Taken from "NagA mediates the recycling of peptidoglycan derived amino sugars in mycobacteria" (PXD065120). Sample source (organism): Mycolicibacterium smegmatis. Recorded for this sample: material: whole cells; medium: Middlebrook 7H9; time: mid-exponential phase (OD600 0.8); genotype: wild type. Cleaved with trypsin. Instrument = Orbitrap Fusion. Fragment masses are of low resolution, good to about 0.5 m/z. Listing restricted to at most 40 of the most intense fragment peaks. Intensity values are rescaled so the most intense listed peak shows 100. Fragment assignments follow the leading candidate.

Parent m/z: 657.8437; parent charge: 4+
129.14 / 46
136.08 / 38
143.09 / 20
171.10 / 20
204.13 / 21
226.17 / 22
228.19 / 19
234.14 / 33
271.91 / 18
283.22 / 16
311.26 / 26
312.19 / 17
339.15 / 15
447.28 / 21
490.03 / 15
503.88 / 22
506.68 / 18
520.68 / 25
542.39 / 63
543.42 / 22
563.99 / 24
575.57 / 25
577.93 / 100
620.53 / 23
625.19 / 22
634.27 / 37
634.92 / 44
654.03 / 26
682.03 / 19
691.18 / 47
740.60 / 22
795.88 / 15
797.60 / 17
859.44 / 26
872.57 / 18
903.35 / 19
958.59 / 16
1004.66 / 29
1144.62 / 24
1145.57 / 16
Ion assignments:
* 204.13 = y2
* 542.39 = y6
* 271.91 = y6(2+)
* 872.57 = y9
* 575.57 = y11(2+)
* 625.19 = y12(2+)
* 903.35 = b8
* 520.68 = b9(2+)
* 577.93 = b10(2+)
* 634.27 = b11(2+)
* 691.18 = b12(2+)
* 740.60 = b13(2+)
* 797.60 = b14(2+)
* 129.14 = y1-18
* 234.14 = a2
* 136.08 = immonium Y
* 543.42 = y6 13C
Rank 1: NFDLRAEGHNLIVNYSDKPGALGK (confidence 0.99)
Chemical formula: C116H182N34O36 | Matched intensity: 54% | Bond coverage: 10 of 23 | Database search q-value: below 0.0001 | Protein's organism: Mycolicibacterium smegmatis | Precursor neutral mass: 2627.346 Da | Stretches of unproven order: N1-G8, S16-K18, P19-L22, G23-K24